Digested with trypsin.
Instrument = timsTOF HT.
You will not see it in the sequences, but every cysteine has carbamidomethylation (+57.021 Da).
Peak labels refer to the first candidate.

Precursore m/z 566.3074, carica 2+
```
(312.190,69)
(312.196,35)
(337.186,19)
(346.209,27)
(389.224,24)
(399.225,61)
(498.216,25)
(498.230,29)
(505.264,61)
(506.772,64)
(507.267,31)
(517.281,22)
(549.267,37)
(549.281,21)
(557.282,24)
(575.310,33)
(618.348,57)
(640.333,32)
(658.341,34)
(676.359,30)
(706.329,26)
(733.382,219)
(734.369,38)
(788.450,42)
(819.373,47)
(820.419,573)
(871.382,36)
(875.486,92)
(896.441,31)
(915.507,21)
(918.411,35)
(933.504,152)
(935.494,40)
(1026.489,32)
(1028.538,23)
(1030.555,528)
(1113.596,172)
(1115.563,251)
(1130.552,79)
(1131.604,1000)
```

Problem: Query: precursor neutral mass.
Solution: 1130.600 Da, from (m/z − 1.00728) × 2.

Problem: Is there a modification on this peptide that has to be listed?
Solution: Negative.

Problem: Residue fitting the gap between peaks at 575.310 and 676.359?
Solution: For a gap of 101.049, the match is threonine (T), with residue mass 101.048.

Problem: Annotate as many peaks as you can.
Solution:
* 346.209 = y3
* 575.310 = y5
* 676.359 = y6
* 733.382 = y7
* 820.419 = y8
* 933.504 = y9
* 1030.555 = y10
* 312.190 = b3
* 399.225 = b4
* 557.282 = b6
* 658.341 = b7
* 915.507 = y9-H2O
* 506.772 = y10-H2O(2+)
* 507.267 = y10-NH3(2+)
* 640.333 = b7-H2O
* 896.441 = b9-H2O
* 1131.604 = prec

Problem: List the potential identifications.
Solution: TPLSGTTQQAK (99%)